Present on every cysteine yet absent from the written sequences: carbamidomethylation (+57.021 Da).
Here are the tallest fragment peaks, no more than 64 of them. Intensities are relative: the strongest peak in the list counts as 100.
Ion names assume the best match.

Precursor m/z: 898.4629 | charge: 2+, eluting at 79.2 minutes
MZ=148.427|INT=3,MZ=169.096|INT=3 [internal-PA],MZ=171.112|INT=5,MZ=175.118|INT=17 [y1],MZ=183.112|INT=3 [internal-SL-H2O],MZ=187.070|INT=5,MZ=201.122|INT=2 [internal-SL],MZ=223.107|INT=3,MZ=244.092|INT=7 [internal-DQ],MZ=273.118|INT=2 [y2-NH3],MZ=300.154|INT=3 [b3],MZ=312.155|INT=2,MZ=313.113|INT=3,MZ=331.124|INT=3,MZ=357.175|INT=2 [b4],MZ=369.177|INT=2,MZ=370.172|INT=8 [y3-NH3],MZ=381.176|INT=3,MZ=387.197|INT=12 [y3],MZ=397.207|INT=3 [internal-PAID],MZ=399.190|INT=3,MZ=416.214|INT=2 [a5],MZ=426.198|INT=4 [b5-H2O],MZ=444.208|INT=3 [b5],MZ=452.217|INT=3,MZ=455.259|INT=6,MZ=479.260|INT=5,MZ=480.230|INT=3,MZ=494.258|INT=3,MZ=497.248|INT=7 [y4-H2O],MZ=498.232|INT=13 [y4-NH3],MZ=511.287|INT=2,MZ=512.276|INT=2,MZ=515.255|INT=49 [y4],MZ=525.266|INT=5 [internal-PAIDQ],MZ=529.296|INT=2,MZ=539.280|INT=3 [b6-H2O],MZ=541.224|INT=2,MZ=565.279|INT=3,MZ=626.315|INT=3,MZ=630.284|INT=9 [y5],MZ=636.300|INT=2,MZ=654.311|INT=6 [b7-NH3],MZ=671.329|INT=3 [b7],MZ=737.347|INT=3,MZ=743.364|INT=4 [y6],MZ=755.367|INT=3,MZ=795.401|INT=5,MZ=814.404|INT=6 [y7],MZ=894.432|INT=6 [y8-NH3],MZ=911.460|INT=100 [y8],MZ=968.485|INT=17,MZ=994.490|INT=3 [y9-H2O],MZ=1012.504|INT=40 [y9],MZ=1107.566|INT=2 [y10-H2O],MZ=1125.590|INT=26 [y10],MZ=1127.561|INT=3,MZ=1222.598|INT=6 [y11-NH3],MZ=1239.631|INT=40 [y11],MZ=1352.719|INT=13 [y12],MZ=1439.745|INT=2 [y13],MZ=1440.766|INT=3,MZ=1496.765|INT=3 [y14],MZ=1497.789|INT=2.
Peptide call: VGE(me)GSLNLTPAIDQPDR (50%)

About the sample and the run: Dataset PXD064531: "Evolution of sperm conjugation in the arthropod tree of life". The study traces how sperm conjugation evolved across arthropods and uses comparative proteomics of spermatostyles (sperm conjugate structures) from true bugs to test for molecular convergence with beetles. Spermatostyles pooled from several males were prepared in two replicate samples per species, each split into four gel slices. Cleaved with trypsin. Instrument for these spectra: Orbitrap Fusion Lumos.